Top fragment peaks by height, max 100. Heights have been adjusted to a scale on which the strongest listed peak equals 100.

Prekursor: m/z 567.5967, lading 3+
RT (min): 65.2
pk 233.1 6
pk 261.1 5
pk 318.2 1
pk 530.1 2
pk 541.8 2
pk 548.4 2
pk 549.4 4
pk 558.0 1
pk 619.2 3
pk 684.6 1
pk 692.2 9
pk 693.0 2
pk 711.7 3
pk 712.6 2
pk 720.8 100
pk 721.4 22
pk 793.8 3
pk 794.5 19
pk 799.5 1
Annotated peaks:
y5: 619.2
b12(2+): 720.8
Possible sequences:
1. GRYYLNGEEIEDDK, 0.60

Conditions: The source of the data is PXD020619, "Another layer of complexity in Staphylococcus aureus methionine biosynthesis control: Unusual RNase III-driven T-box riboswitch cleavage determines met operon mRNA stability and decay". organism=Staphylococcus aureus subsp. aureus str. Newman. The digesting enzyme was trypsin. The experiment used CID for fragmentation. Expect fragment mass errors of up to 0.5 m/z.